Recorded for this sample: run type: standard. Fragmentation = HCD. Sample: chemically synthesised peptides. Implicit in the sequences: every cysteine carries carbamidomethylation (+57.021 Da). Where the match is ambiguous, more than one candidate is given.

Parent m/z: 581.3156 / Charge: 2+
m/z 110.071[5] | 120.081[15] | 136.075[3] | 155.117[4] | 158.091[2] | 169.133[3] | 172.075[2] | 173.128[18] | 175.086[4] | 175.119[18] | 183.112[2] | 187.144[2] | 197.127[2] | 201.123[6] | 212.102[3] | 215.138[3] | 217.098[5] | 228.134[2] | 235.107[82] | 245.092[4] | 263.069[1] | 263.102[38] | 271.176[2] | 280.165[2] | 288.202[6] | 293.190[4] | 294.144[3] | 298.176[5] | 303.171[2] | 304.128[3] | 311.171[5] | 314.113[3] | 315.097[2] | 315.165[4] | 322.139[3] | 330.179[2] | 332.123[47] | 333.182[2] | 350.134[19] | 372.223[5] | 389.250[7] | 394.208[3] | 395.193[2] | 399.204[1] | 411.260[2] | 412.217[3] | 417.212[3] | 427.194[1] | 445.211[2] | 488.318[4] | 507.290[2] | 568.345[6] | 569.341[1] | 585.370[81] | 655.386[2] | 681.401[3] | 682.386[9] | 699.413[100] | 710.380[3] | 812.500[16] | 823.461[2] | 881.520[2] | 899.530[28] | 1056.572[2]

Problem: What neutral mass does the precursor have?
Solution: (m/z − 1.00728) × 2 = 1160.617 Da.

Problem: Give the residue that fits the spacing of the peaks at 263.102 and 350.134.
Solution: For a gap of 87.032, the match is serine (S), with residue mass 87.032.

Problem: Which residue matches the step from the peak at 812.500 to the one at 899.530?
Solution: Here the gap is 87.030, a match for serine (S) with its residue mass of 87.032.

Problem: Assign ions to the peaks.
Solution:
120.081 → immonium F
158.091 → y1-NH3
169.133 → int. PV-CO
173.128 → int. SI-CO
175.119 → y1
183.112 → int. SI-H2O
187.144 → int. TL-CO
197.127 → int. PV
201.123 → int. SI
212.102 → int. NP
215.138 → int. TL
228.134 → int. IN
235.107 → a2
245.092 → b2-H2O
263.102 → b2
271.176 → y2-NH3
280.165 → int. PVT-H2O
288.202 → y2
293.190 → y5++
298.176 → int. PVT
311.171 → int. NPV
315.165 → int. SIN
322.139 → a3
332.123 → b3-H2O
350.134 → b3
372.223 → y3-NH3
389.250 → y3
411.260 → int. PVTL
412.217 → int. SINP
445.211 → b4-H2O
488.318 → y4
568.345 → y5-NH3
585.370 → y5
681.401 → y6-H2O
682.386 → y6-NH3
699.413 → y6
812.500 → y7
881.520 → y8-H2O
899.530 → y8

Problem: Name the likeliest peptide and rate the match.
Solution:
  DFSINPVTLR	secure

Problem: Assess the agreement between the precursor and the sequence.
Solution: theoretical_mz=581.3168; error=-2.0 ppm.